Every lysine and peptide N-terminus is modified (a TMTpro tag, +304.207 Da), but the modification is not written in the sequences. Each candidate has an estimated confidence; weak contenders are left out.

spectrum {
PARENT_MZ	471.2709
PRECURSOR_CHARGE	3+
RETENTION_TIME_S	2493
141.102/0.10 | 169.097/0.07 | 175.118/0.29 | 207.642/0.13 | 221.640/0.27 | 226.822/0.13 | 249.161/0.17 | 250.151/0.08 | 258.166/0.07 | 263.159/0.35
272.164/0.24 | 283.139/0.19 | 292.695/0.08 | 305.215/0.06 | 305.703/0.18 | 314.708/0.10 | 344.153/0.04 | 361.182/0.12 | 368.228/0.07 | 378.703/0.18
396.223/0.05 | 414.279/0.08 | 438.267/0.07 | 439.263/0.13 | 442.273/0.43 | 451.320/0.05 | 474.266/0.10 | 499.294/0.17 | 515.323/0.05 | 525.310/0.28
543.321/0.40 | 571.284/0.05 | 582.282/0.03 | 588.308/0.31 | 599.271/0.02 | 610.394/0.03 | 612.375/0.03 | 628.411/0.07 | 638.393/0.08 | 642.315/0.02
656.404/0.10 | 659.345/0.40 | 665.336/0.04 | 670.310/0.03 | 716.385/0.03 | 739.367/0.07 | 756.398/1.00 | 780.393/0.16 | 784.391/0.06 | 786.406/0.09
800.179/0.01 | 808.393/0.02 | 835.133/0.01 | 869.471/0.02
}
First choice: HTIPANIADR
Certainty: 99%
Theoretical neutral mass: 1410.7904 Da | Error: +0.3 ppm | Explained intensity: 74% | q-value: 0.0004 | Precursor neutral mass: 1410.791 Da
What each peak is: {"175.118": "y1", "361.182": "y3", "474.266": "y4", "588.308": "y5", "659.345": "y6", "756.398": "y7", "378.703": "y7(2+)", "442.273": "b1", "221.640": "b1(2+)", "543.321": "b2", "272.164": "b2(2+)", "656.404": "b3", "344.153": "y3-NH3", "571.284": "y5-NH3", "642.315": "y6-NH3", "739.367": "y7-NH3", "525.310": "b2-H2O", "263.159": "b2-H2O(2+)", "638.393": "b3-H2O", "368.228": "b4-H2O(2+)", "414.279": "a1", "515.323": "a2", "628.411": "a3", "141.102": "int(PA-CO)", "169.097": "int(PA)", "283.139": "int(PAN)", "396.223": "int(IPAN)", "305.215": "tag ion"}

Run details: Digestion of the proteins employed trypsin. Note that the instrument was Orbitrap Fusion Lumos.